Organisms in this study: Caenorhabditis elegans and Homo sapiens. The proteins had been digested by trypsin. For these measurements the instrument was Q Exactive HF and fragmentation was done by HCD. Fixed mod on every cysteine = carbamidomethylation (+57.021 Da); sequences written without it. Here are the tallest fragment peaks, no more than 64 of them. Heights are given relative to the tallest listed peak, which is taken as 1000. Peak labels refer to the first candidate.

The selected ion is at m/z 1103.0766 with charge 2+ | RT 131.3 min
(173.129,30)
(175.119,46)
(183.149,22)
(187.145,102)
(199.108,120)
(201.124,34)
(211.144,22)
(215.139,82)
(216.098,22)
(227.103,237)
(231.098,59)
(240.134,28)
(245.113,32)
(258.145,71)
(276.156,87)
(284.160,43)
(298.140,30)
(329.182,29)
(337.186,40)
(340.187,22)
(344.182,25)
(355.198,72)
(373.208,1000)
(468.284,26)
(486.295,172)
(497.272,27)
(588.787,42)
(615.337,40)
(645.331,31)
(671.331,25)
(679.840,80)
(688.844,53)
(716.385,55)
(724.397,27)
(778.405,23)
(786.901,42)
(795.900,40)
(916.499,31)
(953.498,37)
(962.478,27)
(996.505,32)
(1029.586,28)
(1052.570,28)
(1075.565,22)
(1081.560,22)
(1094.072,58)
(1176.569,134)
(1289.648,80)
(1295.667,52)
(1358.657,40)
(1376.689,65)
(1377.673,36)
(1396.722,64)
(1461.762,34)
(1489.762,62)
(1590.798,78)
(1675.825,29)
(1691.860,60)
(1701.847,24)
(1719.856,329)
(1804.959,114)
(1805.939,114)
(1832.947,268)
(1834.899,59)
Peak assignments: y(2) +EK = 276.156, y(3) +P = 373.208, y(4) +L = 486.295, y(5) +E = 615.337, y(6) +T = 716.385, y(8) +SI = 916.499, y(9) +I = 1029.586, y(12)^2 +RFD = 724.397, b(2) +TL = 215.139, b(3) +N = 329.182, b(10) = 1176.569, b(10)^2 = 588.787, b(11) +I = 1289.648, b(11)^2 = 645.331, b(12) +S = 1376.689, b(12)^2 = 688.844, b(13) +I = 1489.762, b(14) +T = 1590.798, b(15) +E = 1719.856, b(16) +L = 1832.947, y(2)-H2O = 258.145, y(3)-H2O = 355.198, y(4)-H2O = 468.284, b(5)-H2O = 497.272, b(12)-H2O = 1358.657, b(12)-H2O^2 = 679.840, b(14)-H2O^2 = 786.901, b(15)-H2O = 1701.847, a(2) = 187.145, a(15) = 1691.860, a(16) = 1804.959, prec-H2O^2 = 1094.072, internal IS-CO = 173.129, internal LP-CO = 183.149, internal PE-CO = 199.108, internal IS = 201.124, internal LP = 211.144, internal PE = 227.103, internal TE = 231.098, internal ELP = 340.187, internal ITE = 344.182
Match: TLNSVQDRFDISITELPEK [99%]
PTMs: none
Elemental formula: C96H157N25O34
Monoisotopic mass: 2204.1325 Da
Explained intensity: 82%
Backbone bonds with an ion: 11 of 18
Organism: Caenorhabditis elegans
Neutral mass: 2204.139 Da